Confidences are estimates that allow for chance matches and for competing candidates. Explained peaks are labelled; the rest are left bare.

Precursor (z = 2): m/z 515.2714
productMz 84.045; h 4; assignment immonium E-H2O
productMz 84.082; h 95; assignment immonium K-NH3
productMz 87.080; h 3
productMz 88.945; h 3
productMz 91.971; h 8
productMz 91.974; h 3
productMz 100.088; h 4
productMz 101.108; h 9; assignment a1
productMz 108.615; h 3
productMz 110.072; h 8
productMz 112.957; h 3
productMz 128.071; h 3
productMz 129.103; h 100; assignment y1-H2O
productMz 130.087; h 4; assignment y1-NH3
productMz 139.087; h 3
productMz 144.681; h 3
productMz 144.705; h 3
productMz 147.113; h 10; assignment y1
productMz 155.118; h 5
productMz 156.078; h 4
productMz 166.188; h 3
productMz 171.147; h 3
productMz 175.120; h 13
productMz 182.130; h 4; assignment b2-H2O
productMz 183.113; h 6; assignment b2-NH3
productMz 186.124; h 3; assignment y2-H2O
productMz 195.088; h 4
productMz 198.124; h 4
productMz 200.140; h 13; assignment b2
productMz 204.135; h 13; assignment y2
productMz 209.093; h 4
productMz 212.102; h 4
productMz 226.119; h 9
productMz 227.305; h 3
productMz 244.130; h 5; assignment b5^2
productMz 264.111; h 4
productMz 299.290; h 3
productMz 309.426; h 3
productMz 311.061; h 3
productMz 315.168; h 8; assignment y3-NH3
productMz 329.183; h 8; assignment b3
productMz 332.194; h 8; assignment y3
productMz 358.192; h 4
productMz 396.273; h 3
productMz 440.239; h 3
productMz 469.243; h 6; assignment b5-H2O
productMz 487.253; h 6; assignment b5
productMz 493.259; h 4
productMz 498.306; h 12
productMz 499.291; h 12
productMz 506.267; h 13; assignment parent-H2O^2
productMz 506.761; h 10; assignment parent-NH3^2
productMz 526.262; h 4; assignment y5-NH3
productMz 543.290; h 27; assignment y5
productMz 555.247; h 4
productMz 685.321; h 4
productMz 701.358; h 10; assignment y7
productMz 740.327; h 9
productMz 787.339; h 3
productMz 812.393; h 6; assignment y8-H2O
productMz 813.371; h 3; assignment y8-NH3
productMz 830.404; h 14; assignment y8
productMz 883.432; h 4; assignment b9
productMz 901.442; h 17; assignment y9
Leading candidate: KAEGTPNQGK
Assignment confidence: 99%
Close rivals: none in contention
Mods: none
Matched intensity: 70%
From protein: Ribosome-binding protein 1 (RRBP1, Q9P2E9)
Residues the ladder does not order: G4-T5, P6-N7

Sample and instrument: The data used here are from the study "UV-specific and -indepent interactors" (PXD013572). Origin (species): Homo sapiens. Chromatin-enriched fractions, benzonase-solubilised, GFP-Trap pull-down 1 h after UV-C (20 J/m2) or mock; on-bead trypsin digestion, C18 StageTip desalting; EASY-nLC 1000 C18 nanoLC, Q Exactive positive-mode top-7 DDA, label-free quantification in MaxQuant. The sample: strain: U2OS Flp-In/T-REx; material: cells, chromatin-enriched fraction; treatment: UV-C irradiation; dose: 20 J/m2; time: 1 h after UV; medium: DMEM with 10% fetal bovine serum. The digest was prepared with trypsin. The measurements used Q Exactive as the mass spectrometer and HCD for fragmentation.